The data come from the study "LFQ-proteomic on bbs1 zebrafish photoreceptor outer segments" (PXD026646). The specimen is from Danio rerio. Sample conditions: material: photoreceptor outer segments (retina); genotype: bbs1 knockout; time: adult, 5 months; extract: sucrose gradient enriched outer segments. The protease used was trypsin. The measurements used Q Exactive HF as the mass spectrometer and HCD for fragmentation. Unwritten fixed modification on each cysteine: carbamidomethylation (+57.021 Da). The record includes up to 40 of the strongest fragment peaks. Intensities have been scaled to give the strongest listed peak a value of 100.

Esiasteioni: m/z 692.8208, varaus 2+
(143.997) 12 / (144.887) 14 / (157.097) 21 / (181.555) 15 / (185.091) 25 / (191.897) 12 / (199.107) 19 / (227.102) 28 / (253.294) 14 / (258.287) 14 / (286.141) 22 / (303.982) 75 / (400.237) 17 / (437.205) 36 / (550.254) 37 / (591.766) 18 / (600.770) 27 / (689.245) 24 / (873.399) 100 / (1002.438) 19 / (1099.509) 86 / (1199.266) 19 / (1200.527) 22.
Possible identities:
* SPTPEPESAAQDR: highly likely
Molecular formula: C56H89N17O24
Calculated monoisotopic mass: 1383.6266 Da
Precursor error: +0.3 ppm
Matched intensity: 68%
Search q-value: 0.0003
Protein: Band 4.1-like protein 2 isoform X1 (wu:fi46h04, A0AC58I782)
Neutral mass: 1383.627 Da
Order taken from the database: S1-P2, P6-R13
Fragment annotation:
a2 157.097
b2 185.091
int PT 199.107
int PE 227.102
b3 286.141
y8²⁺ 437.205
y10²⁺ 550.254
y11-H2O²⁺ 591.766
y11²⁺ 600.770
y8 873.399
y9 1002.438
y10 1099.509
y11 1200.527